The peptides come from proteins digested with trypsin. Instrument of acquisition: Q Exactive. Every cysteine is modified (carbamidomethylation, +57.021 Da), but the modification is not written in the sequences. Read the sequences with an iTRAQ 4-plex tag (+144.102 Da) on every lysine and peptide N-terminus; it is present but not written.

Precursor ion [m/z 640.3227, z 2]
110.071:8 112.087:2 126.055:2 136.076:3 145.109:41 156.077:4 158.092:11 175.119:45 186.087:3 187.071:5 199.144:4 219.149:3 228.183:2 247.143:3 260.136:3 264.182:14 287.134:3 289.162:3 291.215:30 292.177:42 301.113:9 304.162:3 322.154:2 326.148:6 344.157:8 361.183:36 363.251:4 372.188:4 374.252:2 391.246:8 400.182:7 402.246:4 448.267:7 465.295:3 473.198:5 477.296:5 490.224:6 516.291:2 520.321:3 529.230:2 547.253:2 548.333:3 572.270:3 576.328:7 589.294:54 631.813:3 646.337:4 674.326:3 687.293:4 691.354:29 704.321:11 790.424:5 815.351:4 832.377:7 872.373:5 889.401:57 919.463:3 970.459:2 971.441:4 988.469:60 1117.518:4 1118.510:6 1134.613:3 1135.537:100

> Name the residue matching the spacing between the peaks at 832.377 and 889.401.
Spacing 57.024 -> glycine (G), residue mass 57.021.

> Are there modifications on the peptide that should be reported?
Modifications to report: none.

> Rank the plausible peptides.
FVGQDVEGER
Posterior probability: 99%
Could also be: none

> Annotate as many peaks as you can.
988.47 is y9+ | 889.40 is y8+ | 589.29 is y5+ | 175.12 is y1+ | 292.18 is b1+ | 145.11 is tag ion | 361.18 is y3+ | 691.35 is b5+ | 264.18 is a1+ | 704.32 is y6+ | 158.09 is y1-NH3+ | 301.11 is int(GQD) | 344.16 is y3-NH3+ | 391.25 is b2+ | 448.27 is b3+ | 400.18 is int(VGQD) | 832.38 is y7+ | 576.33 is b4+ | 490.22 is y4+ | 790.42 is b6+ | 872.37 is y8-NH3+ | 473.20 is y4-NH3+ | 187.07 is int(EG) | 815.35 is y7-NH3+ | 971.44 is y9-NH3+ | 363.25 is a2+ | 687.29 is y6-NH3+ | 304.16 is y2+ | 287.13 is y2-NH3+ | 186.09 is int(GQ) | 919.46 is b7+ | 572.27 is y5-NH3+ | 548.33 is a4+ | 674.33 is b5-NH3+ | 631.81 is precursor-NH3++ | 970.46 is y9-H2O+ | 112.09 is R-NH3 immonium

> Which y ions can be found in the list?
y1, y2, y3, y4, y5, y6, y7, y8 and y9.